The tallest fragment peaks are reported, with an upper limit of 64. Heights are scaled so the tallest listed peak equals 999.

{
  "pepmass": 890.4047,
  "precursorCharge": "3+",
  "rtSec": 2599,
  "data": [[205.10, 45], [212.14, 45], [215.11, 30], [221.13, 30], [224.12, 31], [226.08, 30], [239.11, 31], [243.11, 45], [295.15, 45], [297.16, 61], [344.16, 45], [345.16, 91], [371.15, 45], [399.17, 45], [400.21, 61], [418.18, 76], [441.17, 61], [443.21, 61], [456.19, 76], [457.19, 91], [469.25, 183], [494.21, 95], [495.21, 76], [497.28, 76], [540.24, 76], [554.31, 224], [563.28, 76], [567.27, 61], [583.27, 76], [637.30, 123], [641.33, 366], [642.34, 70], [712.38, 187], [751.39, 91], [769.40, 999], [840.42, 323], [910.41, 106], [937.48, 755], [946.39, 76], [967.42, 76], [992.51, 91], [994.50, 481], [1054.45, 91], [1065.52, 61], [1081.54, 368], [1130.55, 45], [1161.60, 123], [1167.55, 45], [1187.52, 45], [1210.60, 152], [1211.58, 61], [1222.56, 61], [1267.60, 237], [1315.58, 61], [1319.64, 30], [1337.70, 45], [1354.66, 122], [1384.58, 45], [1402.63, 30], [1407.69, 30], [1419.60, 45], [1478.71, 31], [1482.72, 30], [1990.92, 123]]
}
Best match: GFTGM(ox)QGPPGPSGQSGESGPAGASGPAGPR
Confidence in the match: tentative, 55%
Competing matches: GFTGMQGPP(ox)GPSGQSGESGPAGASGPAGPR (speculative, 30%)
Measured neutral mass: 2668.192 Da
Ion assignments for the leading candidate:
* 205.10 = b2
* 297.16 = int. PAGA
* 345.16 = b4-H2O
* 469.25 = y11++
* 497.28 = y5
* 554.31 = y6
* 641.33 = y7
* 712.38 = y8
* 751.39 = y9-H2O
* 769.40 = y9
* 840.42 = y10
* 937.48 = y11
* 994.50 = y12
* 1081.54 = y13
* 1187.52 = b13
* 1210.60 = y14
* 1267.60 = y15
* 1315.58 = b14
* 1354.66 = y16
* 1384.58 = b15-H2O
* 1402.63 = b15
* 1482.72 = y17

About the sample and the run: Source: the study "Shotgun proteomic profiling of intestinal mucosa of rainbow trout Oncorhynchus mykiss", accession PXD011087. The analysed material came from Oncorhynchus mykiss. The sample: material: posterior intestinal mucosa; treatment: mock exposure (sterile tryptic soya broth); time: 3 days post exposure; extract: FASP tryptic digest. Protein cleavage by trypsin. The data come from TripleTOF 5600.